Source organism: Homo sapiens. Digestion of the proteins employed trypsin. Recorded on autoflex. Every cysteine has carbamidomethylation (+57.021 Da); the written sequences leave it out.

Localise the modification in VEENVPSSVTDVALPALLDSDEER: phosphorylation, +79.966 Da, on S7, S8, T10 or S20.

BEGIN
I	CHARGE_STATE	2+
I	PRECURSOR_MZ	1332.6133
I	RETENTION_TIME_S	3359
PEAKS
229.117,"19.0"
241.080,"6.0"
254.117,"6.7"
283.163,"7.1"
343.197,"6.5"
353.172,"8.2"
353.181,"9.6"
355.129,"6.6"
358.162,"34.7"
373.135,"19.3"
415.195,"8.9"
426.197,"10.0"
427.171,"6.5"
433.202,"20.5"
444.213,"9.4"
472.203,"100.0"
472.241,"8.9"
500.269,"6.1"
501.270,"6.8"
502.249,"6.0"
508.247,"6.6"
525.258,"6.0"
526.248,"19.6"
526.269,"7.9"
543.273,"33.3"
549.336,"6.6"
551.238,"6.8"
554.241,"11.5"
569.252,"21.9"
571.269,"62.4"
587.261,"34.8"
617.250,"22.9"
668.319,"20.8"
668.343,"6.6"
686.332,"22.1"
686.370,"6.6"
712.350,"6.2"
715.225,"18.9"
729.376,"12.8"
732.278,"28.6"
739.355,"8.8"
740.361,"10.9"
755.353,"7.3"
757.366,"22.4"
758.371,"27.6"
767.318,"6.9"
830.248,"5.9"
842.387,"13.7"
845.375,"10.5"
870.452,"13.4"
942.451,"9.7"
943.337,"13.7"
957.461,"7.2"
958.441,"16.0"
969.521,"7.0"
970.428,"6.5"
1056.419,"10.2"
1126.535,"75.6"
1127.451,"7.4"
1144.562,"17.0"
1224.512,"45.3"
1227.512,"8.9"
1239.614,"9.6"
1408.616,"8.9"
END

Looking at y(5) at 715.225, y(7) at 943.337 and y(10) at 1224.512, the match is with S20, not with T10. The site that agrees with y(5) at 715.225, b(8) at 842.387 and y(10) at 1224.512 is S20 and not S8. Judged by y(5) at 715.225, b(8) at 842.387 and y(10) at 1224.512, the fit is to S20 and not to S7. It is on S20, making the peptide VEENVPSSVTDVALPALLDS[Phospho]DEER.

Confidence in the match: 99%
Ion assignments: b(4) = 472.203 | y(10)-H3PO4 = 1126.535 | b(5) = 571.269 | y(10) = 1224.512 | internal-PSSVTD = 587.261 | b(3) = 358.162 | a(5) = 543.273 | y(6)-H3PO4 = 732.278 | y(5)-H3PO4 = 617.250 | b(6) = 668.319 | y(3) = 433.202 | internal-EEN = 373.135 | b(2) = 229.117 | y(5) = 715.225 | y(8)-H3PO4 = 958.441 | b(8) = 842.387 | y(7) = 943.337 | b(5)-NH3 = 554.241 | y(8) = 1056.419 | y(11)-H3PO4 = 1239.614 | y(3)-H2O = 415.195 | internal-PSSVT = 472.241 | y(12) = 1408.616 | y(9) = 1127.451 | b(7) = 755.353 | y(6) = 830.248